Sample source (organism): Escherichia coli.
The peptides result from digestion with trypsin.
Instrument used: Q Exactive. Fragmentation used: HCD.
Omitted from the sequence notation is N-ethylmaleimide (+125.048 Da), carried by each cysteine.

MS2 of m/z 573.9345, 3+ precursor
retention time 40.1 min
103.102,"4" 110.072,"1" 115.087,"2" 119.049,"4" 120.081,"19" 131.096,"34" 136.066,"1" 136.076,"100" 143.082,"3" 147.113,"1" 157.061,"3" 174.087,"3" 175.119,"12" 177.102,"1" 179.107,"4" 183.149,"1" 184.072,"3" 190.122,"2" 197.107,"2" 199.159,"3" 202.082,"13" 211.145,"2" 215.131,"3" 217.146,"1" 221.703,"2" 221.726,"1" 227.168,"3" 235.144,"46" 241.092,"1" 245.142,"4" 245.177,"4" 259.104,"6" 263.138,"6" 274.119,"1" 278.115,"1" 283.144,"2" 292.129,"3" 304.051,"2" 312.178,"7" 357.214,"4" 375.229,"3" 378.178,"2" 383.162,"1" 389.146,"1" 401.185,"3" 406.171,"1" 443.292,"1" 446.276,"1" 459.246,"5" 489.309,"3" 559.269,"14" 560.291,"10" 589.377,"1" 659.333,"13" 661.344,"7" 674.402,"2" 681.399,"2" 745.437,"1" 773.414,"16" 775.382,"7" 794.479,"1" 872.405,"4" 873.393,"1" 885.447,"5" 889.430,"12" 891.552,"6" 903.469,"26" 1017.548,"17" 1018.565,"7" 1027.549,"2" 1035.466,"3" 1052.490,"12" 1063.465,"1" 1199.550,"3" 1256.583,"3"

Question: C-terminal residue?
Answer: Residue: arginine (R).

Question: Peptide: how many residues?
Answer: Number of residues: 14.

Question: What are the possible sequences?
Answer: YVNSGFYNNTTFHR (prob. 99%)

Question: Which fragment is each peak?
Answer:
m/z 136.076: imm Y
m/z 235.144: a2
m/z 120.081: imm F
m/z 202.082: int(NS)
m/z 889.430: y7
m/z 1052.490: y8
m/z 175.119: y1
m/z 560.291: y4
m/z 775.382: y6
m/z 661.344: y5
m/z 312.178: y2
m/z 259.104: int(NSG)
m/z 263.138: b2
m/z 459.246: y3
m/z 872.405: y7-NH3
m/z 1256.583: y10
m/z 1035.466: y8-NH3
m/z 1199.550: y9
m/z 174.087: int(NS-CO)
m/z 292.129: int(SGF)
m/z 184.072: int(NS-H2O)
m/z 241.092: int(NSG-H2O)
m/z 278.115: int(YN)
m/z 110.072: imm H
m/z 406.171: int(NSGF)
m/z 274.119: int(SGF-H2O)

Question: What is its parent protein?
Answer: Peptidyl-prolyl cis-trans isomerase A (ppiA, P0AFL5), residues 59 to 72.

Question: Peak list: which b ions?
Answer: b2.

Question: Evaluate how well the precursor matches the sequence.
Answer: Computed m/z 573.9340, giving +0.9 ppm error.